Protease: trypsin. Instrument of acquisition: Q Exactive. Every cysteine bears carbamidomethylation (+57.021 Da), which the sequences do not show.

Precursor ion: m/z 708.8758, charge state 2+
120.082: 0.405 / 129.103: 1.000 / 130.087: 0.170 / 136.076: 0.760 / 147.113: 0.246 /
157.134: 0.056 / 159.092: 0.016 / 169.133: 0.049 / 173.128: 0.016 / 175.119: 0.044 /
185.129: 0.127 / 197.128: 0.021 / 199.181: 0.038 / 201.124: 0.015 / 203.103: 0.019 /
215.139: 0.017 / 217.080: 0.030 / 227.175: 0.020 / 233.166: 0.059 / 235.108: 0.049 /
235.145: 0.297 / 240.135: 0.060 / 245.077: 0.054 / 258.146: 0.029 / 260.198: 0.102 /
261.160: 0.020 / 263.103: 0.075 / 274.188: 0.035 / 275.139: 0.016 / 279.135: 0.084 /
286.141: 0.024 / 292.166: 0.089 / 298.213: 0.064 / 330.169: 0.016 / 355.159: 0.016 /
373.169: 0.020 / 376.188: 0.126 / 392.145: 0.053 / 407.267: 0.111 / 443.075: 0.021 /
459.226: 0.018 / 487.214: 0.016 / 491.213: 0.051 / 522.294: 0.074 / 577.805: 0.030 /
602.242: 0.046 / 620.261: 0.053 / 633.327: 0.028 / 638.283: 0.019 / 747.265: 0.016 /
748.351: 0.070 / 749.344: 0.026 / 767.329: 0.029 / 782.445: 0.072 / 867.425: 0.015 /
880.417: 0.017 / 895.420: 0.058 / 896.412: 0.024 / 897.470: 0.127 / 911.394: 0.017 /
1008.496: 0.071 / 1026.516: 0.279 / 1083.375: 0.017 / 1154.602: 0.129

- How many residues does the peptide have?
  11 amino acid residues.

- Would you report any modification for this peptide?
  Negative.

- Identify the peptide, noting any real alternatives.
  VYKEDFLDFIK (0.99)

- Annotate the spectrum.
  129.10: y1-H2O
136.08: imm Y
120.08: imm F
235.15: a2
1026.52: y8
147.11: y1
130.09: y1-NH3
1154.60: y9
897.47: y7
376.19: int(DFL)
407.27: y3
260.20: y2
292.17: int(YK)
263.10: int(DF)
522.29: y4
782.45: y6
1008.50: y8-H2O
240.14: int(KE-H2O)
233.17: int(FL-CO)
245.08: int(ED)
392.15: int(EDF)
491.21: int(DFLD)
235.11: int(DF-CO)
577.81: y9++
217.08: int(ED-CO)
258.15: int(KE)
261.16: int(FL)
373.17: int(KED)
355.16: int(KED-H2O)

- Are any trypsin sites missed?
  The chain stayed uncut after K3, which makes 1.

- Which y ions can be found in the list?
  y1, y2, y3, y4, y6, y7, y8 and y9.